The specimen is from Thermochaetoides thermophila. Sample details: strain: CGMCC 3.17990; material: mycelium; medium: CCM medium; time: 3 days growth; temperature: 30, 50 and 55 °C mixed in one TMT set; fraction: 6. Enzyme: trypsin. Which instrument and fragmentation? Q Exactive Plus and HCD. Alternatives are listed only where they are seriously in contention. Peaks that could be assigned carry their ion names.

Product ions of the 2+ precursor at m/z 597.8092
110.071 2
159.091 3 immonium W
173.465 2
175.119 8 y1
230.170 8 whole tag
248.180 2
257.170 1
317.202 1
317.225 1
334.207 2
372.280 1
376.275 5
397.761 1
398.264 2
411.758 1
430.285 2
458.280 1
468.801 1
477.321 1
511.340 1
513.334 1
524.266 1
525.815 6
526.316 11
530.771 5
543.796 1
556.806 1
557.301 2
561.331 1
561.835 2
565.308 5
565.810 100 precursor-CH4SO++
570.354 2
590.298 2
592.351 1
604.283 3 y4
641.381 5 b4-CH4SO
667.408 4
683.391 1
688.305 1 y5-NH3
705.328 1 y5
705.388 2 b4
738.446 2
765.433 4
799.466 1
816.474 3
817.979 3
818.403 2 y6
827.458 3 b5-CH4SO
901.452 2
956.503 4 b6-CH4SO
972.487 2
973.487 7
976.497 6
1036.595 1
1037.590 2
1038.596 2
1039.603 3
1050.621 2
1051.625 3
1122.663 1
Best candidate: (+229.16)-M(+15.99)LTNWER - 90%
Modifications: a TMT 6/10/11-plex tag on the N-terminus and oxidation on M1 | Formula: C49[13C]4H84N13[15N]O15S | Monoisotopic mass: 1193.6066 Da | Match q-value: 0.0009 | Protein: peptidyl-tRNA hydrolase (CTHT_0002220, G0RZA0) | Residues: 161-167 | Protein's organism: Chaetomium thermophilum | Order taken from the database: W5-E6